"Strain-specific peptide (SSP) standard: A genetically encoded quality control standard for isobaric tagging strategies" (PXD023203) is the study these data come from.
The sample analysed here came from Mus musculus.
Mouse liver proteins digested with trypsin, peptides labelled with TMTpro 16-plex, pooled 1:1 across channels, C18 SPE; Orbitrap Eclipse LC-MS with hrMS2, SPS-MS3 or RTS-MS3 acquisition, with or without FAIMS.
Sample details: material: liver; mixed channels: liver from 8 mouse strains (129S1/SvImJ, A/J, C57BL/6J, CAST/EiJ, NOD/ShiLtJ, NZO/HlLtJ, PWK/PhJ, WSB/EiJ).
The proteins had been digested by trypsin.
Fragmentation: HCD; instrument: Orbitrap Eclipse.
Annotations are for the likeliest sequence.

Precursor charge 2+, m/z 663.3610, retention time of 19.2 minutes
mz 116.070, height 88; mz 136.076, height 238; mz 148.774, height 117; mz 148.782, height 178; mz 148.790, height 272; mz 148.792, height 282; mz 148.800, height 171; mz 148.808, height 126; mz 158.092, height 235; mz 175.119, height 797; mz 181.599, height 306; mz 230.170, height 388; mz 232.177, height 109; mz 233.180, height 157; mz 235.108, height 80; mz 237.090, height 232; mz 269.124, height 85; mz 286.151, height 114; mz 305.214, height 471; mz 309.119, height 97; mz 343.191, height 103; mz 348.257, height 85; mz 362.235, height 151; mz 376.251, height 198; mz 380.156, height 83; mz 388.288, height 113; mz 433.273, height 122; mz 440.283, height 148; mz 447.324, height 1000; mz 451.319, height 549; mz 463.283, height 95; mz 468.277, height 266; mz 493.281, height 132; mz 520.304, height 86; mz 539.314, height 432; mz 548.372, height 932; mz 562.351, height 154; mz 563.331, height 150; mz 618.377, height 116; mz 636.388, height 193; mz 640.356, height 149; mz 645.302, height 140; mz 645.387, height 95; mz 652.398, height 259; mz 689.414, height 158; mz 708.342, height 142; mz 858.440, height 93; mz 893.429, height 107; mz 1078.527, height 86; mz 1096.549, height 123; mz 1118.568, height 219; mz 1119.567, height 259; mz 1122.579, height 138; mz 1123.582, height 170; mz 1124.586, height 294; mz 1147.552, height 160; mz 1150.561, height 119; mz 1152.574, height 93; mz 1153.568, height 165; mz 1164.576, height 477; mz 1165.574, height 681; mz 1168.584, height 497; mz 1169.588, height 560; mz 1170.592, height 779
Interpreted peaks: 136.076 (Y immonium); 158.092 (y1-NH3); 175.119 (y1); 305.214 (intact tag); 348.257 (a1); 376.251 (b1); 618.377 (b3); 689.414 (b4); 708.342 (y6)
Leading candidate: [TMTpro]-AIEAYNQGR
Match confidence: probable, 90%
Elemental formula: C51[13C]7H93N15[15N]2O18
Calculated mass: 1324.7060 Da
Precursor mass error: +1.1 ppm
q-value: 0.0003
Protein: Neutrophilic granule protein (Ngp, O08692)
Organism: Mus musculus
Precursor neutral mass: 1324.707 Da